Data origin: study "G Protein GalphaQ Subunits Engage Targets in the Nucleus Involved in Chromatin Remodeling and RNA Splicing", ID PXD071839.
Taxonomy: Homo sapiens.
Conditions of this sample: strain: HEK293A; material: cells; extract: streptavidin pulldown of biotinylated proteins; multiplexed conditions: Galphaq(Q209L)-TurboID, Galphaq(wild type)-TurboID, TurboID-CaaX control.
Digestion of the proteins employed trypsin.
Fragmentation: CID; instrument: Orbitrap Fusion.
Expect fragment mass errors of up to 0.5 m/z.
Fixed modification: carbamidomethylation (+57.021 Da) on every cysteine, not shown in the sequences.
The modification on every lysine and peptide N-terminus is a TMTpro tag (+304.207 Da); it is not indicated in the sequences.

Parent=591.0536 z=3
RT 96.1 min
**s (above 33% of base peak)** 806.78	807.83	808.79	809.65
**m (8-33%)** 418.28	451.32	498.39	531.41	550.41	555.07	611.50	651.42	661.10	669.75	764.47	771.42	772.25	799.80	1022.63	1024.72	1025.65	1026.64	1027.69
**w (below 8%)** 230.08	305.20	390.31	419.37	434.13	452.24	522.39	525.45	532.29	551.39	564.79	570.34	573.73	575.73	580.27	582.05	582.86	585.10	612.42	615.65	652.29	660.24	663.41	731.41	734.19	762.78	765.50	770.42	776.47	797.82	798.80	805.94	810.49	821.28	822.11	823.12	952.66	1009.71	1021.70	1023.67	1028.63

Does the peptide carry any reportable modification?
No reportable modification.

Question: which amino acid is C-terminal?
K (lysine).

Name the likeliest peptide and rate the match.
  EKELLVK (0.95)

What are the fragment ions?
451.32 -> y1+ | 452.24 -> y1+ iso1 | 498.39 -> b3++ | 550.41 -> y2+ | 551.39 -> y2+ iso1 | 555.07 -> b4++ | 611.50 -> b5++ | 661.10 -> b6++ | 663.41 -> y3+ | 669.75 -> y6++ | 776.47 -> y4+